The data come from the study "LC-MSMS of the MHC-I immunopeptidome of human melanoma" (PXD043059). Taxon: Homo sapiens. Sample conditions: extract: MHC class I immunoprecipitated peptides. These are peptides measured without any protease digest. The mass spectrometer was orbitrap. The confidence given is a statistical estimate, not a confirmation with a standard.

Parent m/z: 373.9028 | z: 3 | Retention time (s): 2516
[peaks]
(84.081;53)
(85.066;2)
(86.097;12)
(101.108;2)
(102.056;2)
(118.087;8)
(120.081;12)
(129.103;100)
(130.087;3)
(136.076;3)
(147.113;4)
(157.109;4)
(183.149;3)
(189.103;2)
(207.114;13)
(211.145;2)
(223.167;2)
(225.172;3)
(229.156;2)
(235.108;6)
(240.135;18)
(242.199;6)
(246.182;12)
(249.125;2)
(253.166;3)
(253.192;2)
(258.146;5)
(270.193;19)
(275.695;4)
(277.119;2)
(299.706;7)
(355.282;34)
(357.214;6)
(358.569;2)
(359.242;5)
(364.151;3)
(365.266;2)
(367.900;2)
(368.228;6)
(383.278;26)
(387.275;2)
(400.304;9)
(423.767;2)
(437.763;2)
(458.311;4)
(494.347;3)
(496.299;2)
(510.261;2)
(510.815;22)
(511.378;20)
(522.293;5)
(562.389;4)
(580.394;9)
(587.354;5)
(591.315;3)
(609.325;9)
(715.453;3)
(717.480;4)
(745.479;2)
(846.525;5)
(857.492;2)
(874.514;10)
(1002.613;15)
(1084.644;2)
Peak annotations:
118.09: y1
246.18: y2
522.29: y4
609.33: y5
270.19: b2
383.28: b3
511.38: b4
299.71: b5^2
745.48: b6
874.51: b7
437.76: b7^2
1002.61: b8
229.16: y2-NH3
357.21: y3-H2O
591.32: y5-H2O
253.17: b2-NH3
365.27: b3-H2O
494.35: b4-NH3
580.39: b5-H2O
857.49: b7-NH3
242.20: a2
355.28: a3
717.48: a6
846.53: a7
367.90: parent-H2O^3
368.23: parent-NH3^3
207.11: internal-SF-CO
235.11: internal-SF
240.14: internal-EK-H2O
249.13: internal-FE-CO
258.15: internal-EK
277.12: internal-FE
364.15: internal-SFE
84.08: immonium K-NH3
86.10: immonium L/I
101.11: immonium K
102.06: immonium E
120.08: immonium F
Suggested sequence: RLIKSFEKV
Probability: 0.99
Modified residues: none
Theoretical neutral mass: 1118.6812 Da
Precursor error: +4.8 ppm
Matched intensity: 64%
Cleavages seen: 7 of 8
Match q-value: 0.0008
Species: Homo sapiens
Neutral mass: 1118.687 Da
Order not fixed by the main ion series: R1-L2